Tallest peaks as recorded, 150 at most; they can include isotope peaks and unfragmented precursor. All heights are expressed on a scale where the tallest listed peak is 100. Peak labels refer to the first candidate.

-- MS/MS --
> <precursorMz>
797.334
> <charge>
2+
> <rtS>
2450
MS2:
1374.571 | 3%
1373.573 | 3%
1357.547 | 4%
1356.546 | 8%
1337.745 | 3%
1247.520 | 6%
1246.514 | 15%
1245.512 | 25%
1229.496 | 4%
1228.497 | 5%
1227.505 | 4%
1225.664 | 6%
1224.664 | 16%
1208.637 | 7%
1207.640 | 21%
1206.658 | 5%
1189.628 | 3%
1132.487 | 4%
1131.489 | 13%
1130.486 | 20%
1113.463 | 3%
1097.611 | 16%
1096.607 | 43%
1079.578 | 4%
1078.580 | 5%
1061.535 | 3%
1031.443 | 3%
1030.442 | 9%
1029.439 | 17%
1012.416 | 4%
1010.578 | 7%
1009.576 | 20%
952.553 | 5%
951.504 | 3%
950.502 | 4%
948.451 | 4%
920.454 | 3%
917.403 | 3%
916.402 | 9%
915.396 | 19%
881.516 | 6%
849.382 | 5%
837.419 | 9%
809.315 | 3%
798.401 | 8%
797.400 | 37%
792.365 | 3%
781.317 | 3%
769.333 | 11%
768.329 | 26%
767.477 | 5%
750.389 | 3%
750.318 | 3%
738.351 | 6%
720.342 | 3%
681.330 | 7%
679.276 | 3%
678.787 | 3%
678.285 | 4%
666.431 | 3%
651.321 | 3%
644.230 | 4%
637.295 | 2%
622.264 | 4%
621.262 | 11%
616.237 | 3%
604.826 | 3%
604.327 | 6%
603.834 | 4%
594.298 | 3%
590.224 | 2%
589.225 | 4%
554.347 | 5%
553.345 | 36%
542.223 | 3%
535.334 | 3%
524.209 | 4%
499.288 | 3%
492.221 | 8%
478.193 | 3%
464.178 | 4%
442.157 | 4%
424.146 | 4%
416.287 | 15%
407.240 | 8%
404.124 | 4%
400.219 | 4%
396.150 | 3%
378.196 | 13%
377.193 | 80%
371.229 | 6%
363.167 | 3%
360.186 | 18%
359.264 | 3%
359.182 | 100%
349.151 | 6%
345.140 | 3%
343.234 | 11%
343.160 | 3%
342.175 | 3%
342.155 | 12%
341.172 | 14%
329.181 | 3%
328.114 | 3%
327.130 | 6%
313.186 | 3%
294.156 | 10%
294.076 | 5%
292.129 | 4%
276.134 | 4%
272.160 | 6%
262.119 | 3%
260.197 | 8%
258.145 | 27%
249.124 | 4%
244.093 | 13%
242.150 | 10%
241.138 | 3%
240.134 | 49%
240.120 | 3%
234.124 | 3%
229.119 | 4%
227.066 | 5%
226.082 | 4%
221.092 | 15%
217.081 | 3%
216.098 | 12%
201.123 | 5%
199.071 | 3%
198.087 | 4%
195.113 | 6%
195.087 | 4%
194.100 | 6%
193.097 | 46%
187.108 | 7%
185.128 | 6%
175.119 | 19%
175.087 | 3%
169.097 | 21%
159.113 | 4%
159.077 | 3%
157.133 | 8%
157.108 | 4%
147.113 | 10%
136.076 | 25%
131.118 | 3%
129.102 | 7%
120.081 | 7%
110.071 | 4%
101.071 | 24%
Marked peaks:
175.119: y1 +R
377.193: y2 +W(ox)
492.221: y3 +D
621.262: y4 +E
768.329: y5 +F
915.396: y6 +F
1029.439: y7 +N
1130.486: y8 +T
1245.512: y9 +D
1373.573: y10 +Q
221.092: b2 +GY
349.151: b3 +Q
464.178: b4 +D
157.108: y1-18
359.182: y2-18
750.318: y5-18
1012.416: y7-17
1113.463: y8-17
1227.505: y9-18
1228.497: y9-17
1356.546: y10-17
678.285: y10-18(2+)
809.315: b7-17
193.097: a2
327.130: int QDT-18
345.140: int QDT
363.167: int TNF
478.193: int DTNF
101.071: Imm-Q
120.081: Imm-F
136.076: Imm-Y
194.100: a2 iso1
360.186: y2-18 iso1
378.196: y2 iso1
622.264: y4 iso1
678.787: y10-18(2+) iso1
769.333: y5 iso1
916.402: y6 iso1
917.403: y6 iso2
1030.442: y7 iso1
1031.443: y7 iso2
1131.489: y8 iso1
1132.487: y8 iso2
1229.496: y9-17 iso1
1246.514: y9 iso1
1247.520: y9 iso2
1357.547: y10-17 iso1
1374.571: y10 iso1
Best match: GYQDTNFFEDW(ox)R
Confidence: good
Modified residues: oxidation on W11
Chemical formula: C72H92N18O24
Calculated monoisotopic mass: 1592.6532 Da
Backbone bonds with an ion: 10 of 11
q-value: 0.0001
Observed mass: 1592.653 Da
Residues the ladder does not order: G1-Y2

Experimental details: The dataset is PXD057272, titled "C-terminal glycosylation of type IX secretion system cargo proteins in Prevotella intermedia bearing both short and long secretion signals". The sample under study is from Prevotella intermedia ATCC 25611 = DSM 20706. The sample: strain: ATCC 25611; medium: brain-heart infusion and tryptic soy broth with hemin, vitamin K and cysteine; time: 24 h growth. The enzyme used for digestion was trypsin. Mass spectrometer: Orbitrap Fusion Lumos.